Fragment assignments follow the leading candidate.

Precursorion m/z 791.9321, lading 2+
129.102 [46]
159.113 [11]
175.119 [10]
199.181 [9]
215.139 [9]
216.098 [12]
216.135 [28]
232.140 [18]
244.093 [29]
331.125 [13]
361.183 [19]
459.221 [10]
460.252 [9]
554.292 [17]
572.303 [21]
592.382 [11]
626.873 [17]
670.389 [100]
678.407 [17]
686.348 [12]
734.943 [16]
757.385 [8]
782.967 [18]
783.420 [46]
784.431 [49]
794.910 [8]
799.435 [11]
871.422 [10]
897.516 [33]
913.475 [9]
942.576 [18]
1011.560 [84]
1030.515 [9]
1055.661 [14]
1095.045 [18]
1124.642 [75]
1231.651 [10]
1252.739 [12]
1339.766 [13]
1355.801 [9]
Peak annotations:
175.119,y1
232.140,y2
361.183,y3
460.252,y4
670.389,y6
784.431,y7
897.516,y8
1011.560,y9
1124.642,y10
1252.739,y11
626.873,y11^2+
1339.766,y12
244.093,b2
331.125,b3
459.221,b4
572.303,b5
686.348,b6
799.435,b7
913.475,b8
554.292,b5-H2O
216.098,a2
783.420,p-NH3^2+
216.135,internal SK
Plausible peptides:
- NESKLNLNPLVEGR 99%
Chemical formula: C67H115N21O23; Backbone bonds with an ion: 11 of 13; Protein: Ribosome-recycling factor (frr, B2UKL9); Location: 86-99; Measured neutral mass: 1581.850 Da; Termini: one end was not made by the enzyme; Residues whose order the peaks leave open: N1-E2, P9-L10

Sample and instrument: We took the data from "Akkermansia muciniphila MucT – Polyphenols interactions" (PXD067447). The sample was prepared from Akkermansia muciniphila ATCC BAA-835. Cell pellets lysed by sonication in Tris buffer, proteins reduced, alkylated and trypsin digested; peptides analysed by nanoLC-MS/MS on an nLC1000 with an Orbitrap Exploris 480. The peptides come from proteins digested with trypsin. MS/MS on Orbitrap Exploris 480, fragmentation by HCD.